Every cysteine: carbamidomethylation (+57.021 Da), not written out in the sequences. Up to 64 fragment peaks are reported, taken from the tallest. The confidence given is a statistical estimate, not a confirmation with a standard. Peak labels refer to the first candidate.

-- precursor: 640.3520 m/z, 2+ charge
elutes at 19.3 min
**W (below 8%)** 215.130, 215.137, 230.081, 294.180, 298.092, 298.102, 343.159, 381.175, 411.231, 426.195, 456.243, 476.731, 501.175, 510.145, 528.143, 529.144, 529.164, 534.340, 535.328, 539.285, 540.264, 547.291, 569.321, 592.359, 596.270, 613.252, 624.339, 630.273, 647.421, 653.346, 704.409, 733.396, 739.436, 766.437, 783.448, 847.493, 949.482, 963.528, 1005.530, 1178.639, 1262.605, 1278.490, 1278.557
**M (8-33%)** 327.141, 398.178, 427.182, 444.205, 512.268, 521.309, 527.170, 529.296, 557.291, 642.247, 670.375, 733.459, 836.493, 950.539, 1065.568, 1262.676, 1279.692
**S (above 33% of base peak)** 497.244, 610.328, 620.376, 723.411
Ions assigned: [(327.141, "y3"), (398.178, "y4"), (497.244, "y5"), (610.328, "y6"), (723.411, "y7"), (836.493, "y8"), (950.539, "y9"), (1065.568, "y10"), (1178.639, "y11"), (215.137, "b2"), (444.205, "b4"), (557.291, "b5"), (670.375, "b6"), (783.448, "b7"), (426.195, "b4-18"), (427.182, "b4-17"), (539.285, "b5-18"), (540.264, "b5-17"), (653.346, "b6-17"), (766.437, "b7-17"), (529.296, "a5"), (1279.692, "precursor"), (343.159, "LDN internal"), (456.243, "LDNI internal")]
Call: TLDNILIVAHGN
Confidence in the match: 0.99
Mods: none; Precursor error: -2.9 ppm; Intensity explained: 60%; Bonds covered: 9 of 11; Source protein: 2,3-bisphosphoglycerate-dependent phosphoglycerate mutase (gpmA, B2UQ72); Residues: 173-184; Protein's organism: Akkermansia muciniphila; Cleavage: one end was not made by the enzyme

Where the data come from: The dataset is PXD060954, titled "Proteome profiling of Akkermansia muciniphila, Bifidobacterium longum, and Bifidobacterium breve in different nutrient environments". Taxon: Akkermansia muciniphila ATCC BAA-835. Recorded for this sample: strain: ATCC BAA-835; treatment: monoculture; medium: BHI base medium; material: cell pellet; time: 24 h. The proteins were cleaved with trypsin. Data were collected on timsTOF Pro.